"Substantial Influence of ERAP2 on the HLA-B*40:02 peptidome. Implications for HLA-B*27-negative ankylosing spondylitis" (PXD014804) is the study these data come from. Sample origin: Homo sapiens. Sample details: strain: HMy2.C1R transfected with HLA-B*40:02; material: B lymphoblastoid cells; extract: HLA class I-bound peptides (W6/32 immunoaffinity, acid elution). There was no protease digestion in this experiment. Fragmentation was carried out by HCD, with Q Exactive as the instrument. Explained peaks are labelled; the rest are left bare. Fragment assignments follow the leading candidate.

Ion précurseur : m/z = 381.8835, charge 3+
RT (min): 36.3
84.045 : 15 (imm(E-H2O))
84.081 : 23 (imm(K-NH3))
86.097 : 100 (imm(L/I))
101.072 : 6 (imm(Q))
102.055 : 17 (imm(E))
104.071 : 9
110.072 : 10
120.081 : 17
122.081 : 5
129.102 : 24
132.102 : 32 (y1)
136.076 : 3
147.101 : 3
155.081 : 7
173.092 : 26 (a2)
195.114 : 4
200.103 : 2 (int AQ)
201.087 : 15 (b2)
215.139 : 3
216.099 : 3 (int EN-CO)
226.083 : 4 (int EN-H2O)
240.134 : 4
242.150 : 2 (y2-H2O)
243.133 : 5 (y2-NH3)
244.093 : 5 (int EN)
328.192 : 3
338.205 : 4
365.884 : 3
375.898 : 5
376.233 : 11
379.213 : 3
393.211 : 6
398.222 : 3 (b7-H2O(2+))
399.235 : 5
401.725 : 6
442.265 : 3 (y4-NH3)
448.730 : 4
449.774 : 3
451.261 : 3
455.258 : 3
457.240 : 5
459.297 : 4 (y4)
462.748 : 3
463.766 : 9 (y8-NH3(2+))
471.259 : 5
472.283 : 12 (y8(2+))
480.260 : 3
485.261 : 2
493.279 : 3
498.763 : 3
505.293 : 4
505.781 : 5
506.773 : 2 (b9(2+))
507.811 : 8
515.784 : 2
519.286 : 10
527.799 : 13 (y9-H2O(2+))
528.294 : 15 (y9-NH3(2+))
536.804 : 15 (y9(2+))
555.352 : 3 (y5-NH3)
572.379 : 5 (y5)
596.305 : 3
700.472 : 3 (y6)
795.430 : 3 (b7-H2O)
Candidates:
* AENEKLKAQL 99%
Modified residues: none
Formula: C49H86N14O17
Backbone bonds with an ion: 6 of 9
Source protein: Protein phosphatase 1 regulatory subunit 12A (PPP1R12A, O14974)
Residues: 941-950
Order taken from the database: N3-E4, K7-Q9